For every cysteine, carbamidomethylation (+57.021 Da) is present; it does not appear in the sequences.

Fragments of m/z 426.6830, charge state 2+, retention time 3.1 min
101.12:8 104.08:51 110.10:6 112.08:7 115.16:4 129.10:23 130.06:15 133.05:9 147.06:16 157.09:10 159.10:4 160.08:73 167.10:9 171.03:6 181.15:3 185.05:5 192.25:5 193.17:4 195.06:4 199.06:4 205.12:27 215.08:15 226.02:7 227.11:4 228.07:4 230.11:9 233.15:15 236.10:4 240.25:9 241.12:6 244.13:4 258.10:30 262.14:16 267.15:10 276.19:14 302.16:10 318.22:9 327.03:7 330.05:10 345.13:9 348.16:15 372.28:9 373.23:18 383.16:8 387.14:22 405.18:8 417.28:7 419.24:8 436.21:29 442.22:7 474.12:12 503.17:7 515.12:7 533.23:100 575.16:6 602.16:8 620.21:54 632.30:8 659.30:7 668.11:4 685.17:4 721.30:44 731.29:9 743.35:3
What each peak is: y1 +K = 147.06, y2 +E = 276.19, y3 +C = 436.21, y4 +P = 533.23, y4++ = 267.15, y5 +S = 620.21, y6 +T = 721.30, b2 +MT = 233.15, b4 +SP = 417.28, y1-H2O = 129.10, y3-NH3 = 419.24, b2-H2O = 215.08, b3-H2O = 302.16, a2 = 205.12, y2-H2O or y4-H2O++ = 258.10
Best candidate: MTSPCEK (high)
Modifications: only the fixed ones
Error: -0.3 ppm
Explained intensity: 45%
Bond coverage: 6 of 6
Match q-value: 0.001
Observed mass: 851.351 Da

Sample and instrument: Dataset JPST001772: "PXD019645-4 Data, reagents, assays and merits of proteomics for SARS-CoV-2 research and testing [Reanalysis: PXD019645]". Proteolytic enzyme: trypsin. The instrument in this experiment was Orbitrap Fusion Lumos. Fragment masses are of low resolution, good to about 0.5 m/z.